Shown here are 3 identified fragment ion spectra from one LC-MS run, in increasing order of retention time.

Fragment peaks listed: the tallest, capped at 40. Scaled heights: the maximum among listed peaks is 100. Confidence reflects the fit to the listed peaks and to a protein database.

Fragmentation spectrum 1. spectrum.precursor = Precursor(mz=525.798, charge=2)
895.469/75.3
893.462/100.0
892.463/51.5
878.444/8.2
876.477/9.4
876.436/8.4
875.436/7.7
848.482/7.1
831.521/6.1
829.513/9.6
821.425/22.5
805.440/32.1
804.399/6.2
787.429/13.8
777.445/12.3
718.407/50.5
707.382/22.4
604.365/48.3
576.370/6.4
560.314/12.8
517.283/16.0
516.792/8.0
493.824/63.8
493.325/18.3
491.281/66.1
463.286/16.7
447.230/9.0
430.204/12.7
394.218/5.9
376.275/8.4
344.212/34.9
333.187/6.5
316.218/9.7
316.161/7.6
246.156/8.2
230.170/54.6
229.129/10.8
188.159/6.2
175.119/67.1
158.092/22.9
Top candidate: (+229.16)-NFLNSAR [0.95]
Modifications: a TMT 6/10/11-plex tag on the N-terminus
Molecular formula: C43[13C]4H76N13[15N]O13
Explained intensity: 59%
Cleavages seen: 6 of 6
Precursor neutral mass: 1049.581 Da
Order not shown by the fragments: none
Explained peaks: y1-NH3 = 158.09 | y1 = 175.12 | y2-NH3 = 229.13 | cleaved tag = 230.17 | y2 = 246.16 | y3-NH3 = 316.16 | a1 = 316.22 | y3 = 333.19 | b1 = 344.21 | y4-NH3 = 430.20 | y4 = 447.23 | a2 = 463.29 | b2 = 491.28 | precursor-H2O 2+ = 516.79 | precursor-NH3 2+ = 517.28 | y5 = 560.31 | a3 = 576.37 | b3 = 604.37 | y6 = 707.38 | b4 = 718.41 | a5 = 777.45 | b5-H2O = 787.43 | b5 = 805.44 | a6 = 848.48 | b6 = 876.48

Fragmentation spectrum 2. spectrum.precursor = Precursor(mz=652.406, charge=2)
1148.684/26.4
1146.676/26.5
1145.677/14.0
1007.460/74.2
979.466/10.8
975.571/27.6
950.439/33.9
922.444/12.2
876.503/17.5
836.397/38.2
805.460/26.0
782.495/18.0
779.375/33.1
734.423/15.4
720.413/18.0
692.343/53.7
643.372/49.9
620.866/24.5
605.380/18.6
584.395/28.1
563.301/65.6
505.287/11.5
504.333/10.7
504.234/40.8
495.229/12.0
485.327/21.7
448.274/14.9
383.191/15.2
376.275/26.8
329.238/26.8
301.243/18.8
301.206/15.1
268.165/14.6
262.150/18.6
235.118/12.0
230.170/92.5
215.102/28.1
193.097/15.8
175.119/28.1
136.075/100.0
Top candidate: (+229.16)-VVGVPTPHLR [0.90]
Modifications: a TMT 6/10/11-plex tag on the N-terminus
Molecular formula: C57[13C]4H103N16[15N]O14
Explained intensity: 27%
Cleavages seen: 6 of 9
Precursor neutral mass: 1302.797 Da
Order not shown by the fragments: P5-T6, P7-L9
Explained peaks: y1 = 175.12 | cleaved tag = 230.17 | a1 = 301.24 | b1 = 329.24 | b3 = 485.33 | y4-NH3 = 505.29 | b4 = 584.40 | y6 = 720.41 | b6 = 782.50 | y8 = 876.50 | y9 = 975.57

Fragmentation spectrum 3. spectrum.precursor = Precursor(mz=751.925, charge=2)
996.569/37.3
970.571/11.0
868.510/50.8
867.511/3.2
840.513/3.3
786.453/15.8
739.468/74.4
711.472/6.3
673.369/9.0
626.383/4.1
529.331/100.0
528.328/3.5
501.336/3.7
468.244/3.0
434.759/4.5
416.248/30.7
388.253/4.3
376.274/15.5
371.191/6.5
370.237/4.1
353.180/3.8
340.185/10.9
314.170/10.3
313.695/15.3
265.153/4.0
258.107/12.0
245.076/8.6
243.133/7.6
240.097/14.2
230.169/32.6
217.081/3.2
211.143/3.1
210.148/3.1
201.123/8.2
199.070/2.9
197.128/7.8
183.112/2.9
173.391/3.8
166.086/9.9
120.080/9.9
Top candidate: (+229.16)-WLPIEQLEVF [0.98]
Modifications: a TMT 6/10/11-plex tag on the N-terminus
Molecular formula: C71[13C]4H112N13[15N]O18
Explained intensity: 77%
Cleavages seen: 8 of 9
Precursor neutral mass: 1501.835 Da
Order not shown by the fragments: L7-E8
Explained peaks: Imm-F = 120.08 | y1 = 166.09 | int(LP) = 211.14 | cleaved tag = 230.17 | int(EQ-H2O) = 240.10 | int(IE) = 243.13 | int(EQ) = 258.11 | y2 = 265.15 | int(PIE) = 340.19 | int(IEQ-H2O) = 353.18 | int(IEQ) = 371.19 | a1 = 388.25 | b1 = 416.25 | int(PIEQ) = 468.24 | a2 = 501.34 | b2 = 529.33 | b3 = 626.38 | a4 = 711.47 | b4 = 739.47 | a5 = 840.51 | b5 = 868.51 | b6 = 996.57

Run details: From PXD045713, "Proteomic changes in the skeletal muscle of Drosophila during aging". The sample was taken from Drosophila melanogaster. Protease for the digest: trypsin. The fragmentation method was HCD, and the measurements were made on Orbitrap Fusion.